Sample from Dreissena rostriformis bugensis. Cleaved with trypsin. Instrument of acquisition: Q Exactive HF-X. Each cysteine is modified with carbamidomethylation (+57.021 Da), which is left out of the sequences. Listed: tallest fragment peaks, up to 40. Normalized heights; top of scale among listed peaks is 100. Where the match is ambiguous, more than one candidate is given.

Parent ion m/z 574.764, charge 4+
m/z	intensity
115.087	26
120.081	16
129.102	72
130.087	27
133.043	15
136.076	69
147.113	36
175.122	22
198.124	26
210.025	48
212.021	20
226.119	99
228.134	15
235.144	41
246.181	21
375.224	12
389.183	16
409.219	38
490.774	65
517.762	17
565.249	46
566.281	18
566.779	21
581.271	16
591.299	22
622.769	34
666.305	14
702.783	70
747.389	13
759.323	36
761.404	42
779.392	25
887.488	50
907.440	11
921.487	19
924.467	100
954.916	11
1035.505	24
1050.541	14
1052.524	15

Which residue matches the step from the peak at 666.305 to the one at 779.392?
The gap is 113.087, which matches leucine or isoleucine (L/I), residue mass 113.084.

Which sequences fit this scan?
TTGKDYLLCDYNRDGDSFR
Assignment confidence: 0.99

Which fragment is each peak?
{"y_1": 175.122, "y_3": 409.219, "y_5": 581.271, "y_9 2+": 565.249, "y_10 2+": 622.769, "y_11 2+": 702.783, "y_12 2+": 759.323, "y_15 2+": 954.916, "b_6": 666.305, "b_7": 779.392, "b_9": 1052.524, "b_9-H2O 2+": 517.762, "F immonium": 120.081, "C(cam) immonium": 133.043, "Y immonium": 136.076}

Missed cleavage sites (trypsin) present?
2 missed, following K4 and R13.

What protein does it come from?
F-actin-capping protein subunit beta (DPMN_120165, A0A9D4GMS8, Dreissena polymorpha), residues 54 to 72.

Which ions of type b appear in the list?
b6, b7 and b9.